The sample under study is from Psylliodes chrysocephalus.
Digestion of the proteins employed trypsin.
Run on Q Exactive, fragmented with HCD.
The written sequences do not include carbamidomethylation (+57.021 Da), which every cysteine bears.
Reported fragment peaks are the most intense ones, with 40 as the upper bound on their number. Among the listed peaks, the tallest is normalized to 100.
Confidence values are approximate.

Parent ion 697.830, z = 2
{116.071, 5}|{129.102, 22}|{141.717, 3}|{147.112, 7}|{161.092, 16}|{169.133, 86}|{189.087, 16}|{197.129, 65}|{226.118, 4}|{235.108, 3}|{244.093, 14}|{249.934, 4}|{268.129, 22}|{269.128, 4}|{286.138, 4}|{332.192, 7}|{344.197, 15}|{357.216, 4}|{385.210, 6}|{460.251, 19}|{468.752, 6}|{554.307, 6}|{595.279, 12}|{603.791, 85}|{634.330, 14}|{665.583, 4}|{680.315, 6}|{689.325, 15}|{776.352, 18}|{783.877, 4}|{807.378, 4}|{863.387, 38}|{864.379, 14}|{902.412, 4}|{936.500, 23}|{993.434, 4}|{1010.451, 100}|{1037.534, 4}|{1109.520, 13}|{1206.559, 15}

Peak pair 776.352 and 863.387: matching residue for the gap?
A gap of 87.035 fits serine (S), residue mass 87.032.

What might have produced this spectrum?
STPVFSSNDQGQK (prob. 99%)

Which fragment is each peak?
mz,ion
1010.451,y9
169.133,internal PV-28
603.791,y11(2+)
197.129,internal PV
863.387,y8
268.129,b3-18
129.102,y1-18
460.251,y4
776.352,y7
189.087,b2
161.092,a2
344.197,internal PVF
689.325,y6
1206.559,y11
244.093,internal DQ
1109.520,y10
595.279,y11-17(2+)
147.112,y1
332.192,y3
385.210,b4
286.138,b3
993.434,y9-17
235.108,internal FS

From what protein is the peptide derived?
PCI domain-containing protein (PSYICH_LOCUS10605, A0A9P0GHI3), residues 328 to 340.